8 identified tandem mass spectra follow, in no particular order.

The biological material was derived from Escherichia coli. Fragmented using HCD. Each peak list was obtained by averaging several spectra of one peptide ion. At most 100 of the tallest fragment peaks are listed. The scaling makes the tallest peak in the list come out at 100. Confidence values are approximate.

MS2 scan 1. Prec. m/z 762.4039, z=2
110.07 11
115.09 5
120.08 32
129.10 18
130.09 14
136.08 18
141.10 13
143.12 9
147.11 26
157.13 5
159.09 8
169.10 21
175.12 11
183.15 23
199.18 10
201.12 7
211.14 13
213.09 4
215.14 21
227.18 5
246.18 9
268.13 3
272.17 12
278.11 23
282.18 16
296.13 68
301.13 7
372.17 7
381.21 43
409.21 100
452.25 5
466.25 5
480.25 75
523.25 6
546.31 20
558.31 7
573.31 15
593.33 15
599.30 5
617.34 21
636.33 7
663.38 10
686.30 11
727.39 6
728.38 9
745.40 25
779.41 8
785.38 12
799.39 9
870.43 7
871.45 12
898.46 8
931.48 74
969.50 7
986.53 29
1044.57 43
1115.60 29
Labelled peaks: [(147.11, "y1"), (246.18, "y2"), (546.31, "y4"), (617.34, "y5"), (745.40, "y6"), (931.48, "y7"), (466.25, "y7^2+"), (1044.57, "y8"), (558.31, "y9^2+"), (663.38, "y11^2+"), (296.13, "b3"), (409.21, "b4"), (480.25, "b5"), (593.33, "b6"), (779.41, "b7"), (129.10, "y1-H2O"), (130.09, "y1-NH3"), (728.38, "y6-NH3"), (278.11, "b3-H2O"), (268.13, "a3"), (381.21, "a4"), (452.25, "a5"), (183.15, "internal PL-CO"), (211.14, "internal PL"), (282.18, "internal PLA"), (301.13, "internal HY"), (372.17, "internal AHY"), (523.25, "internal WQAH"), (110.07, "immonium H"), (136.08, "immonium Y"), (159.09, "immonium W")]
Top candidate: Q[Gln->pyro-Glu]SPLALWQAHYVK
Confidence in the match: 0.99
Matched intensity: 70%
Backbone bonds with an ion: 10 of 12
Order taken from the database: Q1-S2, H10-Y11

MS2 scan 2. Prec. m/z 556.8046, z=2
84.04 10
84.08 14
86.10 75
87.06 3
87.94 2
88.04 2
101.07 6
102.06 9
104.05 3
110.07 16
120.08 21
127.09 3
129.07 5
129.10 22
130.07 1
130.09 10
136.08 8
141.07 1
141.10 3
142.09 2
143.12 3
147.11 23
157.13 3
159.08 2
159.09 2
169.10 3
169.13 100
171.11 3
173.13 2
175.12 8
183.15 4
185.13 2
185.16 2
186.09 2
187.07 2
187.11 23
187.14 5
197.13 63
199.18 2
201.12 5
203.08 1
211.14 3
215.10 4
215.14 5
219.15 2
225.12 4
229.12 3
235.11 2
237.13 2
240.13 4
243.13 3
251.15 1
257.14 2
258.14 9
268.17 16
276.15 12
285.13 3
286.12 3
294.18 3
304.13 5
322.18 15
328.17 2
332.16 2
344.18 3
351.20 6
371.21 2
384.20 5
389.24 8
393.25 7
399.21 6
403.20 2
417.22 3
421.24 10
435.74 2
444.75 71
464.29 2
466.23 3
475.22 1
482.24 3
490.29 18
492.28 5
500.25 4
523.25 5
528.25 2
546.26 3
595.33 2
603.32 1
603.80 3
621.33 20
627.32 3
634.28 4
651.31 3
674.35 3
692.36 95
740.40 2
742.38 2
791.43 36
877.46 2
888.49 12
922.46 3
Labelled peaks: [(147.11, "y1"), (276.15, "y2"), (389.24, "y3"), (490.29, "y4"), (621.33, "y5"), (692.36, "y6"), (791.43, "y7"), (888.49, "y8"), (444.75, "y8^2+"), (225.12, "b2"), (322.18, "b3"), (421.24, "b4"), (492.28, "b5"), (129.10, "y1-H2O"), (130.09, "y1-NH3"), (258.14, "y2-H2O"), (603.32, "y5-H2O"), (674.35, "y6-H2O"), (435.74, "y8-H2O^2+"), (84.04, "a1"), (197.13, "a2"), (294.18, "a3"), (393.25, "a4"), (464.29, "a5"), (143.12, "internal VA-CO"), (171.11, "internal VA"), (183.15, "internal IP-CO"), (187.14, "internal TL-CO"), (203.08, "internal AM"), (211.14, "internal IP"), (215.14, "internal TL"), (243.13, "internal LE"), (268.17, "internal PVA"), (286.12, "internal AMT-H2O"), (304.13, "internal AMT"), (344.18, "internal TLE"), (399.21, "internal PVAM"), (403.20, "internal VAMT"), (417.22, "internal AMTL"), (475.22, "internal MTLE"), (500.25, "internal PVAMT"), (84.08, "immonium K-NH3"), (86.10, "immonium L/I"), (102.06, "immonium E"), (104.05, "immonium M")]
Top candidate: Q[Gln->pyro-Glu]IPVAMTLEK
Confidence in the match: 0.99
Matched intensity: 67%
Backbone bonds with an ion: 8 of 9
Order taken from the database: Q1-I2

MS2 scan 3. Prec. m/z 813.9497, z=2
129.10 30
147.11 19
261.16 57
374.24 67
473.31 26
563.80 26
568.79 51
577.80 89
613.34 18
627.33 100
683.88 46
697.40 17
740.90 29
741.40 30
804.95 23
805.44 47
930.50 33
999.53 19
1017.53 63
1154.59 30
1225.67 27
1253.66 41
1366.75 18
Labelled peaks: [(147.11, "y1"), (261.16, "y2"), (374.24, "y3"), (473.31, "y4"), (697.40, "y6"), (930.50, "b9"), (1017.53, "b10"), (1154.59, "b11"), (577.80, "b11^2+"), (1253.66, "b12"), (627.33, "b12^2+"), (1366.75, "b13"), (683.88, "b13^2+"), (740.90, "b14^2+"), (129.10, "y1-H2O"), (999.53, "b10-H2O"), (568.79, "b11-H2O^2+"), (1225.67, "a12"), (804.95, "precursor-H2O^2+"), (805.44, "precursor-NH3^2+"), (741.40, "b14^2+ isotope")]
Top candidate: RANVSTTTVSHVINK
Confidence in the match: 0.90
Matched intensity: 95%
Backbone bonds with an ion: 6 of 14
Order taken from the database: R1-V9

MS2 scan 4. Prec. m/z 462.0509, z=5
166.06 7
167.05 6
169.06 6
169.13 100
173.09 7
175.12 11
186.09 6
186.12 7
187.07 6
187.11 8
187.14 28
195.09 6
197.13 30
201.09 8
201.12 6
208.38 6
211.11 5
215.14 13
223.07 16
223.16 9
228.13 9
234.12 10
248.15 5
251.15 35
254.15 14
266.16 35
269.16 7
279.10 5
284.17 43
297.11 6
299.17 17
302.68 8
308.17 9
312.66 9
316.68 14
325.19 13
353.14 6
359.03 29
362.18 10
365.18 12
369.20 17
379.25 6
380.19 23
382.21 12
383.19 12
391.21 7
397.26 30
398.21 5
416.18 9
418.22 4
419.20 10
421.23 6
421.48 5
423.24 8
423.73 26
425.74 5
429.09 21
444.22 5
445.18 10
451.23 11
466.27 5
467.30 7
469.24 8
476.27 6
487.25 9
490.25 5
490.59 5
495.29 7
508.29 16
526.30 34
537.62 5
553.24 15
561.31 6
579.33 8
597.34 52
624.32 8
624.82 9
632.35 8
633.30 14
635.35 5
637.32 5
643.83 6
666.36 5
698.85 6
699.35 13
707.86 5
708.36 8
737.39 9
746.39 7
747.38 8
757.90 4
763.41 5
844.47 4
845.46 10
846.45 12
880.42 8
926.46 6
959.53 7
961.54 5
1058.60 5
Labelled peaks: [(284.17, "y2"), (397.26, "y3"), (526.30, "y4"), (597.34, "y5"), (299.17, "y5^2+"), (926.46, "y8"), (624.82, "y11^2+"), (197.13, "b2"), (325.19, "b3"), (382.21, "b4"), (495.29, "b5"), (632.35, "b6"), (316.68, "b6^2+"), (846.45, "b8"), (423.73, "b8^2+"), (959.53, "b9"), (1058.60, "b10"), (537.62, "b15^3+"), (266.16, "y2-H2O"), (379.25, "y3-H2O"), (508.29, "y4-H2O"), (579.33, "y5-H2O"), (365.18, "b4-NH3"), (169.13, "a2"), (467.30, "a5"), (173.09, "internal AE-CO"), (186.09, "internal QG"), (186.12, "internal GK"), (195.09, "internal HG"), (201.09, "internal AE"), (223.16, "internal LH-CO"), (228.13, "internal VQ"), (251.15, "internal LH"), (308.17, "internal GLH"), (362.18, "internal ELH-H2O"), (380.19, "internal ELH"), (416.18, "internal GKDD"), (451.23, "internal AELH")]
Top candidate: PVQGLHVDLVHGKDDVAELHK
Confidence in the match: 0.99
Matched intensity: 56%
Backbone bonds with an ion: 14 of 20
Order taken from the database: P1-V2, V7-D8, H11-K13, H20-K21

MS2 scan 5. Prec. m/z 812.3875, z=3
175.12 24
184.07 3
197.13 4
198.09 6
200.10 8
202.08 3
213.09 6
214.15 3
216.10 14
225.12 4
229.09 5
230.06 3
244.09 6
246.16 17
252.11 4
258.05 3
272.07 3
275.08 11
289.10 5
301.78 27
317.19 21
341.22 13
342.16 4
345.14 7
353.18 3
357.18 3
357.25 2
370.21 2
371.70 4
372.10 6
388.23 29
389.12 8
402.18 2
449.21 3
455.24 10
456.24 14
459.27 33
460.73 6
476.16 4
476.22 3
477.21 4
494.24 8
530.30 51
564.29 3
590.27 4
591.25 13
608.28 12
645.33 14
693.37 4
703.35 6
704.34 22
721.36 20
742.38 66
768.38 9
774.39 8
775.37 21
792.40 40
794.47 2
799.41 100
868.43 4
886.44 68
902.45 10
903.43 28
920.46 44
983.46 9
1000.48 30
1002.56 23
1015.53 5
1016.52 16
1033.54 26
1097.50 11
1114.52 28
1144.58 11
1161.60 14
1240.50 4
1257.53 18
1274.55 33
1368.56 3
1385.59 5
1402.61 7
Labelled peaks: [(175.12, "y1"), (246.16, "y2"), (317.19, "y3"), (388.23, "y4"), (459.27, "y5"), (530.30, "y6"), (645.33, "y7"), (742.38, "y8"), (371.70, "y8^2+"), (799.41, "y9"), (886.44, "y10"), (1000.48, "y11"), (1114.52, "y12"), (1274.55, "y13"), (1402.61, "y14"), (244.09, "b2"), (357.18, "b3"), (494.24, "b4"), (608.28, "b5"), (721.36, "b6"), (792.40, "b7"), (920.46, "b8"), (460.73, "b8^2+"), (1033.54, "b9"), (1161.60, "b10"), (868.43, "y10-H2O"), (983.46, "y11-NH3"), (1097.50, "y12-NH3"), (1257.53, "y13-NH3"), (1385.59, "y14-NH3"), (476.22, "b4-H2O"), (477.21, "b4-NH3"), (590.27, "b5-H2O"), (591.25, "b5-NH3"), (703.35, "b6-H2O"), (704.34, "b6-NH3"), (774.39, "b7-H2O"), (902.45, "b8-H2O"), (903.43, "b8-NH3"), (1015.53, "b9-H2O"), (1016.52, "b9-NH3"), (1144.58, "b10-NH3"), (216.10, "a2"), (693.37, "a6"), (184.07, "internal NS-H2O"), (200.10, "internal AQ"), (202.08, "internal NS"), (213.09, "internal PD"), (229.09, "internal NN"), (252.11, "internal HN"), (275.08, "internal C[Carbamidomethyl]N"), (289.10, "internal QC[Carbamidomethyl]"), (370.21, "internal QLQ"), (389.12, "internal C[Carbamidomethyl]NN"), (402.18, "internal LQC[Carbamidomethyl]"), (476.16, "internal C[Carbamidomethyl]NNS")]
Top candidate: QDLHNLAQLQC[Carbamidomethyl]NNSGPDAAAAAR
Confidence in the match: 0.99
Matched intensity: 84%
Backbone bonds with an ion: 21 of 22
Order taken from the database: Q1-D2

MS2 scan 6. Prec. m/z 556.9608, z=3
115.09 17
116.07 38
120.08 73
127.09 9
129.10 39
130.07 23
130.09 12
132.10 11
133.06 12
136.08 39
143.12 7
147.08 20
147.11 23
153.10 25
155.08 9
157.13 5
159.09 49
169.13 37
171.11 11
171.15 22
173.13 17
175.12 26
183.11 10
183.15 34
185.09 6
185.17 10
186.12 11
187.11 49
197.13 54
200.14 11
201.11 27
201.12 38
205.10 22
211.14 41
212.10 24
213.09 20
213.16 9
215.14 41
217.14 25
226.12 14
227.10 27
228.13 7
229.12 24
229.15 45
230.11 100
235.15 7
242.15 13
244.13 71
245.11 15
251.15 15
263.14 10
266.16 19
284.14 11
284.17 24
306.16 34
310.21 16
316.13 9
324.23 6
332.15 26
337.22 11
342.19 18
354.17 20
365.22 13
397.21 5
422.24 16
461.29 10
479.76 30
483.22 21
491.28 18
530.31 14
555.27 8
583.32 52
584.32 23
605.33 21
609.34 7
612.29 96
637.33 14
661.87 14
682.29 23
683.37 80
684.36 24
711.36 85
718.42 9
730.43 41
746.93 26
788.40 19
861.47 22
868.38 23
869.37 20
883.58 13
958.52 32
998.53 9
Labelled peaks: [(147.11, "y1"), (284.17, "y2"), (530.31, "y4"), (730.43, "y6"), (861.47, "y7"), (958.52, "y8"), (479.76, "y8^2+"), (555.27, "b4"), (612.29, "b5"), (711.36, "b6"), (129.10, "y1-H2O"), (130.09, "y1-NH3"), (266.16, "y2-H2O"), (683.37, "a6"), (316.13, "internal PMS"), (120.08, "immonium F"), (159.09, "immonium W"), (684.36, "a6 isotope")]
Top candidate: Q[Gln->pyro-Glu]RTWGVPMSLFVHK
Confidence in the match: 0.99
Matched intensity: 30%
Backbone bonds with an ion: 8 of 13
Order taken from the database: Q1-W4, S9-L10, F11-V12

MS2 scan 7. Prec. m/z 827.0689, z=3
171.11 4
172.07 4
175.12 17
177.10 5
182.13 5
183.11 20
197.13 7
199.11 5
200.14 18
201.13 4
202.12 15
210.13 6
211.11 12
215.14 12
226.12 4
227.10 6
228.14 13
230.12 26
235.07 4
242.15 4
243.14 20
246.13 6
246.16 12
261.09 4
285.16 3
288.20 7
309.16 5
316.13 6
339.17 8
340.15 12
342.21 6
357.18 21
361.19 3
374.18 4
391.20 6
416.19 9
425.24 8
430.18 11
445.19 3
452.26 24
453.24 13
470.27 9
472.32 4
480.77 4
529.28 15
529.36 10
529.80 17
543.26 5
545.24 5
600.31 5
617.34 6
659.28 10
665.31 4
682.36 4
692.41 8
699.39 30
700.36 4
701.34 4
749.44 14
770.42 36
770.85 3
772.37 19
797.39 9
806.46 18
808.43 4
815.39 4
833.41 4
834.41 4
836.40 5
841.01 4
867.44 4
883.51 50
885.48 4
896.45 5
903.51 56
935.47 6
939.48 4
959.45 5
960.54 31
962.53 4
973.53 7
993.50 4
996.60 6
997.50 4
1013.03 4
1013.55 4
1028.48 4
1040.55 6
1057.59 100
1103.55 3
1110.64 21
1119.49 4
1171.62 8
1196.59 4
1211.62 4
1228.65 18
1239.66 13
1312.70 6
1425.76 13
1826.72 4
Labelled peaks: [(175.12, "y1"), (288.20, "y2"), (472.32, "y4"), (529.36, "y5"), (692.41, "y6"), (749.44, "y7"), (806.46, "y8"), (903.51, "y9"), (452.26, "y9^2+"), (960.54, "y10"), (480.77, "y10^2+"), (1057.59, "y11"), (228.14, "b2"), (357.18, "b3"), (470.27, "b4"), (617.34, "b5"), (833.41, "b7"), (1040.55, "y11-NH3"), (210.13, "b2-H2O"), (211.11, "b2-NH3"), (339.17, "b3-H2O"), (340.15, "b3-NH3"), (453.24, "b4-NH3"), (600.31, "b5-NH3"), (700.36, "b6-H2O"), (701.34, "b6-NH3"), (815.39, "b7-H2O"), (959.45, "b9-H2O"), (1119.49, "b10-H2O"), (200.14, "a2"), (171.11, "internal LG"), (215.14, "internal EI-CO"), (242.15, "internal GAI"), (243.14, "internal EI"), (309.16, "internal PGPG"), (342.21, "internal VEI"), (834.41, "b7 isotope")]
Top candidate: QVEIFTDGSC[Carbamidomethyl]LGN[Deamidated]PGPGGYGAILR
Confidence in the match: 0.99
Matched intensity: 47%
Backbone bonds with an ion: 15 of 23
Order taken from the database: Q1-V2, T6-D7, G8-N13, A21-I22

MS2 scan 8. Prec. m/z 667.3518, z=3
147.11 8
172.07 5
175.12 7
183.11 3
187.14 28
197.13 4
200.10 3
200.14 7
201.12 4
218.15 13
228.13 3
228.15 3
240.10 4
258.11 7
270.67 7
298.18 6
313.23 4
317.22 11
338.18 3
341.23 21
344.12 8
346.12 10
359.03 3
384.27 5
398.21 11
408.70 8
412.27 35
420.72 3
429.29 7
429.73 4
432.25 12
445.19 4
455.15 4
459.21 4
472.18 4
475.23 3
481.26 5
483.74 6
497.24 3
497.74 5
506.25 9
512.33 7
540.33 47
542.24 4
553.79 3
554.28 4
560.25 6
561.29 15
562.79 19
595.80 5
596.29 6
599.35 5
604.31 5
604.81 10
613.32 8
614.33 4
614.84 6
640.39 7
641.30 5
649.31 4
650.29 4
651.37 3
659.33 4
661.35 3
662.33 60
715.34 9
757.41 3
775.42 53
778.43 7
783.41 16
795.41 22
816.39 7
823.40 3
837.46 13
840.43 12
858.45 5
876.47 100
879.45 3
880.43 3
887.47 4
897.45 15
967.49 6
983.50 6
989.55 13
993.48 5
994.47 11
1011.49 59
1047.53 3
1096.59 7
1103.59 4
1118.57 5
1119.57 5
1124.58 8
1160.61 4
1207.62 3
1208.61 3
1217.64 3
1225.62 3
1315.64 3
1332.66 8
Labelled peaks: [(147.11, "y1"), (218.15, "y2"), (317.22, "y3"), (432.25, "y4"), (561.29, "y5"), (662.33, "y6"), (775.42, "y7"), (876.47, "y8"), (989.55, "y9"), (1103.59, "y10"), (1160.61, "y11"), (1217.64, "y12"), (1332.66, "y13"), (228.15, "b2"), (341.23, "b3"), (412.27, "b4"), (540.33, "b5"), (270.67, "b5^2+"), (783.41, "b7"), (840.43, "b8"), (420.72, "b8^2+"), (897.45, "b9"), (1011.49, "b10"), (506.25, "b10^2+"), (1124.58, "b11"), (562.79, "b11^2+"), (1225.62, "b12"), (613.32, "b12^2+"), (200.14, "y2-H2O"), (201.12, "y2-NH3"), (757.41, "y7-H2O"), (858.45, "y8-H2O"), (429.73, "y8-H2O^2+"), (1315.64, "y13-NH3"), (823.40, "b8-NH3"), (879.45, "b9-H2O"), (880.43, "b9-NH3"), (993.48, "b10-H2O"), (994.47, "b10-NH3"), (497.24, "b10-H2O^2+"), (497.74, "b10-NH3^2+"), (553.79, "b11-H2O^2+"), (554.28, "b11-NH3^2+"), (1207.62, "b12-H2O"), (1208.61, "b12-NH3"), (604.31, "b12-H2O^2+"), (604.81, "b12-NH3^2+"), (313.23, "a3"), (384.27, "a4"), (512.33, "a5"), (983.50, "a10"), (1096.59, "a11"), (661.35, "precursor-H2O^3+"), (172.07, "internal GN"), (200.10, "internal AQ"), (228.13, "internal NI"), (344.12, "internal N[Deamidated]GGN"), (346.12, "internal TED"), (445.19, "internal TEDV"), (459.21, "internal LTED")]
Top candidate: RALAQQN[Deamidated]GGNITLTEDVAK
Confidence in the match: 0.99
Matched intensity: 74%
Backbone bonds with an ion: 17 of 18
Order taken from the database: R1-A2